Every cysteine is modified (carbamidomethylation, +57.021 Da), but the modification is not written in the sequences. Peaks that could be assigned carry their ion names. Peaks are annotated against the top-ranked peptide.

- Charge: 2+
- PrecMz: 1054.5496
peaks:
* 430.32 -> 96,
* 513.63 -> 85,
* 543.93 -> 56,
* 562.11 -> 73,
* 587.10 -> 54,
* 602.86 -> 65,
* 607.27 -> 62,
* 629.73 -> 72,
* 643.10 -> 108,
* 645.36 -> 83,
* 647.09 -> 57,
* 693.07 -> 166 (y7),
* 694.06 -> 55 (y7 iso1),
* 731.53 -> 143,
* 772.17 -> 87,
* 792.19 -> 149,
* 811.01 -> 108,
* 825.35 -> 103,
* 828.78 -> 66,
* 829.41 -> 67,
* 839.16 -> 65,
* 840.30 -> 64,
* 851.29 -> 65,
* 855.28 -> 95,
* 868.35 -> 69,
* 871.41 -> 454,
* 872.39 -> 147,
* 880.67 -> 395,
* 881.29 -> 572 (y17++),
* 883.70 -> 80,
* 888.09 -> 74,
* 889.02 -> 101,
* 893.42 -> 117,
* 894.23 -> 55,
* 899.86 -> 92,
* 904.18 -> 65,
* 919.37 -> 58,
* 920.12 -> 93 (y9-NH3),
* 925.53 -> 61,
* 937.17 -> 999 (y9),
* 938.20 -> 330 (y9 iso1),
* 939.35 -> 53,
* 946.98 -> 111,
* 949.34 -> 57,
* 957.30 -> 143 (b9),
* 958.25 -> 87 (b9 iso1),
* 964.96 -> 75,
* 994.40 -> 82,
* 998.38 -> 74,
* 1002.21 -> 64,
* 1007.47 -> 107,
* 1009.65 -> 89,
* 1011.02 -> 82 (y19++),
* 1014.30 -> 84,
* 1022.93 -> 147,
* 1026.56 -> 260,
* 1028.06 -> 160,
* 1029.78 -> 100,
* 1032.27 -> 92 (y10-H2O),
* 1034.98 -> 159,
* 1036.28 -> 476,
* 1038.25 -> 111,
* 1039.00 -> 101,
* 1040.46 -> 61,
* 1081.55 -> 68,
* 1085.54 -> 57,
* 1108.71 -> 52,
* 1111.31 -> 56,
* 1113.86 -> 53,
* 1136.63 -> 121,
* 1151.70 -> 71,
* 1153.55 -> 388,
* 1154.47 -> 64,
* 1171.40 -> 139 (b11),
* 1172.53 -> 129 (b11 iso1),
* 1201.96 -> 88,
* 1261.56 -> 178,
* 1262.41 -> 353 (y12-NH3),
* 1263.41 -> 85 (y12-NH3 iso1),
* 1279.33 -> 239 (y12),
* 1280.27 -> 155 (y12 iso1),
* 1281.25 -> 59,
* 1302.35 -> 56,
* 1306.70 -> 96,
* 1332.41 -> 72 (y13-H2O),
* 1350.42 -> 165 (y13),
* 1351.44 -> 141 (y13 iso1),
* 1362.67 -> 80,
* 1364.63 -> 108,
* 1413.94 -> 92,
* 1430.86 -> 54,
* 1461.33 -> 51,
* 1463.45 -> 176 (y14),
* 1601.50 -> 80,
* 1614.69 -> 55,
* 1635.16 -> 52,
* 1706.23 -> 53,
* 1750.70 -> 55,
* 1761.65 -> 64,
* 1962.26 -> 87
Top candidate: SFLPAELAQTLPFSSDSAVK (confident, 99%)
Mods: none
Precursor mass error: +0.4 ppm
Bonds covered: 8 of 19
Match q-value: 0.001
Precursor neutral mass: 2107.085 Da
Order taken from the database: F2-L3, P4-E6, T10-L11, P12-F13, S14-K20

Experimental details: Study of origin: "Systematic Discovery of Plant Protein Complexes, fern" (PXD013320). The sample was prepared from Ceratopteris richardii. Sample conditions: run type: fraction series; material: frond extract; extract: native extract, size exclusion chromatography. Enzyme: trypsin. The experiment used Orbitrap Fusion as its mass spectrometer. The fragment scans are low resolution (about ±0.5 m/z).